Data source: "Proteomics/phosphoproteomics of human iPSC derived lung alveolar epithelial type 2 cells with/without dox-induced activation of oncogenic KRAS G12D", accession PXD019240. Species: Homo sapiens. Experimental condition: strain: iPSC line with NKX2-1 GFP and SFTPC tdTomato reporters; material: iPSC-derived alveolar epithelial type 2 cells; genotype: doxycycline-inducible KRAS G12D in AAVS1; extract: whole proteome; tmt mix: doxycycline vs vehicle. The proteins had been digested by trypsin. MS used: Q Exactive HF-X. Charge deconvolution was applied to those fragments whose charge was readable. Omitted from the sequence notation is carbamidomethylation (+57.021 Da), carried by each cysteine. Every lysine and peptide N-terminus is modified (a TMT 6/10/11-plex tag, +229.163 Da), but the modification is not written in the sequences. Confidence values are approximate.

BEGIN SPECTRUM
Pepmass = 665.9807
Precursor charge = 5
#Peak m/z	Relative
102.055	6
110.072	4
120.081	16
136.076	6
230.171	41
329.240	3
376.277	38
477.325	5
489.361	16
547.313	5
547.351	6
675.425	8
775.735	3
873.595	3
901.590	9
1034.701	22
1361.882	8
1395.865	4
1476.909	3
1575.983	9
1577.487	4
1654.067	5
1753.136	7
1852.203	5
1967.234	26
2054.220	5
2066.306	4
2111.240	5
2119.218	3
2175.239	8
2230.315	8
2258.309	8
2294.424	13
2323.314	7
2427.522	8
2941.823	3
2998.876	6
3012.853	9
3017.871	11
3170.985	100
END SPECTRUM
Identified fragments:
376.277 y1 +K
489.361 y2 +L
675.425 y4 +GE
547.313 b3 +LGM(ox)
2175.239 b14
1395.865 b9-CH4SO
2054.220 b13-CH4SO
2111.240 b14-CH4SO
2258.309 b15-CH4SO
102.055 E immonium
120.081 F immonium
230.171 tag ion
Sequence: LGM(ox)IVDKIDADKDGFVTEGELK (60%)
Neutral mass: 3324.867 Da